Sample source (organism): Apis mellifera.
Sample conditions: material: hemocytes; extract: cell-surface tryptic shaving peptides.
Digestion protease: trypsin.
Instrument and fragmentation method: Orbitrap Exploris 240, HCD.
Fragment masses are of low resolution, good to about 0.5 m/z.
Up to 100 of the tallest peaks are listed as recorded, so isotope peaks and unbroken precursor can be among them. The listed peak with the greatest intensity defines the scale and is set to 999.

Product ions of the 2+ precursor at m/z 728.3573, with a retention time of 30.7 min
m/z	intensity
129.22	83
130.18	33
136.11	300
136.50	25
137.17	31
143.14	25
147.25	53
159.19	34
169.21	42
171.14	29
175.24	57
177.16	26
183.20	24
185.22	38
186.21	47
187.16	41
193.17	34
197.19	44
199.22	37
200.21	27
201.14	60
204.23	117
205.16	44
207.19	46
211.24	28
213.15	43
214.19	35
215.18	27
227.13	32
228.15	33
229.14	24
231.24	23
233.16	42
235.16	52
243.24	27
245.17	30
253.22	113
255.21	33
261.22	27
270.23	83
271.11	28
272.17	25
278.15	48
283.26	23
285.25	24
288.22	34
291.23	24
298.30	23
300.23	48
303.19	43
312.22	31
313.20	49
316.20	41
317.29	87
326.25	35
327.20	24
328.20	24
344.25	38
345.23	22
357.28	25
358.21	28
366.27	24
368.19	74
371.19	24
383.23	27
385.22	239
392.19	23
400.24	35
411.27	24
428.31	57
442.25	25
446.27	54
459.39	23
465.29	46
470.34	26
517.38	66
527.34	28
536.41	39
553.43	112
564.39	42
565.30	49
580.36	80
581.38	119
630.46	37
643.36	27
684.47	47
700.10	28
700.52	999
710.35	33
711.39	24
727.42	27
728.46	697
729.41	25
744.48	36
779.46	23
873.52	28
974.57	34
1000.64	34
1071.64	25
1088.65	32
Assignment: FGYNTENIAELGK
Estimated probability: 0.99
Elemental formula: C65H98N16O22 | Intensity explained: 21% | Backbone bonds with an ion: 10 of 12 | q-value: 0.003 | From protein: Apolipophorins (LOC408961, A0A7M7SQ18) | Observed mass: 1454.700 Da | Cleavage: one end was not made by the enzyme | Order not shown by the fragments: F1-Y3
What each peak is:
m/z 129.22: y1-H2O
m/z 136.11: Y immonium
m/z 147.25: y1
m/z 177.16: a2
m/z 186.21: y2-H2O
m/z 204.23: y2
m/z 300.23: y3-NH3
m/z 317.29: y3
m/z 368.19: b3
m/z 446.27: y4
m/z 465.29: b4-NH3
m/z 517.38: y5
m/z 565.30: b5-H2O
m/z 630.46: y6
m/z 744.48: y7
m/z 873.52: y8
m/z 974.57: y9
m/z 1071.64: y10-NH3
m/z 1088.65: y10